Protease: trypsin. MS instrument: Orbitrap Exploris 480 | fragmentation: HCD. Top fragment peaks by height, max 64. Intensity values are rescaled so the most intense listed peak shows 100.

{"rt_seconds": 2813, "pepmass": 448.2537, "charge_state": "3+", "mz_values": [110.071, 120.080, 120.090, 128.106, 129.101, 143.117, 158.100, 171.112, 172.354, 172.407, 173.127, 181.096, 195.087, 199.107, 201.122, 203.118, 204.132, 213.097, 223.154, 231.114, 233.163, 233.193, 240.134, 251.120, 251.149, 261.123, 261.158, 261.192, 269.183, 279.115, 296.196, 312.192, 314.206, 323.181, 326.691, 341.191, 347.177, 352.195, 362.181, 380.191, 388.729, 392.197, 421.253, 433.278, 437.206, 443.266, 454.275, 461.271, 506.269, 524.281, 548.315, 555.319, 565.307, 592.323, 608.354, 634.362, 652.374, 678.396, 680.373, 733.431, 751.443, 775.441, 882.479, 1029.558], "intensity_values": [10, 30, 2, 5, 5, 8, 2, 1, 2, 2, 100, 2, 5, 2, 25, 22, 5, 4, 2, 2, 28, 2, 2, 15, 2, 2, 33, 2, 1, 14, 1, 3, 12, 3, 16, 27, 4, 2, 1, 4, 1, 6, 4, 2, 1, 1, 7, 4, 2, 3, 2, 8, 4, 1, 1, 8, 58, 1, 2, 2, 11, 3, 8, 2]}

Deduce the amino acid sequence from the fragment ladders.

Precursor (3+) at m/z 448.2537: neutral mass 1341.739 Da.

With water plus a proton (19.018) as the starting point, the y ladder from the C-terminus reads:
y2 204.132: +185.114 = possibly G + K
y3 341.191: +137.059 = H
y4 454.275: +113.084 = L/I
y5 555.319: +101.044 = T
y6 652.374: +97.055 = P
y7 751.443: +99.069 = V
y8 882.479: +131.036 = M
y9 1029.558: +147.079 = F
Gap between the last y ion and the whole peptide (MH+): 313.19 = a gap (residues unknown)

Here is the b series, read from the N-terminus and starting from a proton (1.007):
b2 201.122: +200.115 = possibly L/I + S, or T + V
b3 314.206: +113.084 = L/I
b4 461.271: +147.065 = F

The steps fix [200.115 Da]LFMVPTLH[185.114 Da], where a mass stands for residues that they leave open. I and L are not distinguished.

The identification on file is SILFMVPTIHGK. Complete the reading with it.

- SI: calculated 200.116, observed 200.115
- GK: calculated 185.116, observed 185.114
Calculated mass 1341.748 Da; observed 1341.739 Da.

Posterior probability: 0.99
Fragment matches: 204.132 (y2), 341.191 (y3), 454.275 (y4), 555.319 (y5), 652.374 (y6), 326.691 (y6(2+)), 751.443 (y7), 882.479 (y8), 1029.558 (y9), 201.122 (b2), 314.206 (b3), 461.271 (b4), 129.101 (y1-H2O), 323.181 (y3-H2O), 634.362 (y6-H2O), 733.431 (y7-H2O), 506.269 (y9-H2O(2+)), 296.196 (b3-H2O), 443.266 (b4-H2O), 173.127 (a2), 433.278 (a4), 171.112 (internal PT-CO), 181.096 (internal PT-H2O), 195.087 (internal HG), 199.107 (internal PT), 203.118 (internal MV-CO), 223.154 (internal IH-CO), 231.114 (internal MV), 233.163 (internal LF-CO), 251.120 (internal FM-CO), 251.149 (internal IH), 261.158 (internal LF), 279.115 (internal FM), 312.192 (internal PTI), 352.195 (internal TIH), 392.197 (internal LFM), 110.071 (immonium H), 120.080 (immonium F)